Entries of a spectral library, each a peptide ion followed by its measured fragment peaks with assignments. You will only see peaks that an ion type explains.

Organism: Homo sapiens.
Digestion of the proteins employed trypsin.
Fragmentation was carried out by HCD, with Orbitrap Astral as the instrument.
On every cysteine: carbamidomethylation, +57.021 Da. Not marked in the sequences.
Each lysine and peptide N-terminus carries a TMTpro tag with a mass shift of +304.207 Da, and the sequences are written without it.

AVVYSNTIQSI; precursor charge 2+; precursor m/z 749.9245
136.075/59 [imm(Y)]
305.212/17 [intact tag]
329.183/38 [y3-H2O]
348.260/17 [a1]
376.250/57 [b1]
475.321/59 [b2]
574.386/100 [b3]
737.452/49 [b4]
806.469/19 [b5-H2O]
824.485/24 [b5]
938.527/26 [b6]
1152.667/24 [b8]
Reliability: secure, 99%